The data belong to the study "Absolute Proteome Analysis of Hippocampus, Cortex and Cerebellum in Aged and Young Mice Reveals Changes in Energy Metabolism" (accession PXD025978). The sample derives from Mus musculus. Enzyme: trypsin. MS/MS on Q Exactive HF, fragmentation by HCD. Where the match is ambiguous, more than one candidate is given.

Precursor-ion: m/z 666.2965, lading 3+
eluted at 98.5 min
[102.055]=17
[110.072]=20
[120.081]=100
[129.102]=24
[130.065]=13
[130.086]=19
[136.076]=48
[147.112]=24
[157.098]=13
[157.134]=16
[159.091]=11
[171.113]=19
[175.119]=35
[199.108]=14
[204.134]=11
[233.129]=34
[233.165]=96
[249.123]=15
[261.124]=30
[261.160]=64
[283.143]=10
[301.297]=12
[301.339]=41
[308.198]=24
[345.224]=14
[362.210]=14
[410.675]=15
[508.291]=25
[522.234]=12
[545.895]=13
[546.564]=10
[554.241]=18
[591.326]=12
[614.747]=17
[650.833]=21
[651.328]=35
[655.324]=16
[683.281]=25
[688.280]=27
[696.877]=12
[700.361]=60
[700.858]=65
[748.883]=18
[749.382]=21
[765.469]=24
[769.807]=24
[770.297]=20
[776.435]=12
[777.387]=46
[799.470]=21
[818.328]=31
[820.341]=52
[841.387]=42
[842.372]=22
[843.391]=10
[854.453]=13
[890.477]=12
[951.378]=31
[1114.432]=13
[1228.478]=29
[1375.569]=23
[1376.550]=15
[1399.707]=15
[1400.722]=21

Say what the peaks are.
immonium E at 102.055, immonium H at 110.072, immonium F at 120.081, immonium Y at 136.076, int. TP-CO at 171.113, y1 at 175.119, int. TP at 199.108, int. PY-CO at 233.129, a2 at 233.165, int. FT at 249.123, int. PY at 261.124, b2 at 261.160, b3 at 362.210, y6++ at 410.675, int. PYFN at 522.234, y12+++ at 545.895, y4 at 554.241, y9++ at 614.747, y5 at 683.281, y10++ at 688.280, y11++ at 769.807, y12++ at 818.328, y6 at 820.341, y7 at 951.378, y8 at 1114.432, y9 at 1228.478, y10 at 1375.569

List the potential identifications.
IFTPYFNYMHECFER [99%]